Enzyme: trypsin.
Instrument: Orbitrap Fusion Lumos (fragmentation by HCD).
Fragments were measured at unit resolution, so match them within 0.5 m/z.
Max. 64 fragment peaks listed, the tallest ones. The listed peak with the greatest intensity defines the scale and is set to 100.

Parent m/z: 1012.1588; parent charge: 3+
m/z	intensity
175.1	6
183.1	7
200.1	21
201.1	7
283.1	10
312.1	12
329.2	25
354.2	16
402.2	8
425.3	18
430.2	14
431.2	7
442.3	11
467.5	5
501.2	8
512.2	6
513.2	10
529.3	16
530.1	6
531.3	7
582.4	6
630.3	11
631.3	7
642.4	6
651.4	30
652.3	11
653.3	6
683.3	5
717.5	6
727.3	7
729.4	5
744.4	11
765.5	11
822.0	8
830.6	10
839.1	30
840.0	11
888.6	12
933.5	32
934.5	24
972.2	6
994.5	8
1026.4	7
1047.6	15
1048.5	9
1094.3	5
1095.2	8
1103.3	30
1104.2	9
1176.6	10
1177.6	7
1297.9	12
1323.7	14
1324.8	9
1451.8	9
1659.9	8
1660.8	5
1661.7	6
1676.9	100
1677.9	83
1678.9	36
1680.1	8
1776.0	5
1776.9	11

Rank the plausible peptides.
AQELAESTPNAFVPQQFENPANPEIHR, confident, 99%

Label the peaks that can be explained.
175.1: y1, 183.1: b2-NH3, 200.1: b2, 312.1: y2 or b3-NH3, 329.2: b3, 425.3: y3, 442.3: b4, 467.5: y8++, 513.2: b5, 630.3: b12++, 642.4: b6, 651.4: y5, 652.3: y5 iso1, 729.4: b7, 765.5: y6, 839.1: y14++, 888.6: y15++, 933.5: y8, 934.5: y8 iso1, 994.5: b18++, 1047.6: y9, 1048.5: y9 iso1, 1103.3: y19++, 1176.6: y10, 1177.6: y10 iso1, 1323.7: y11, 1324.8: y11 iso1, 1451.8: y12, 1659.9: y14-NH3, 1660.8: y14-NH3 iso1, 1676.9: y14, 1677.9: y14 iso1, 1776.0: y15

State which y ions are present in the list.
y1, y3, y5, y6, y8, y9, y10, y11, y12, y14, y15 and y19.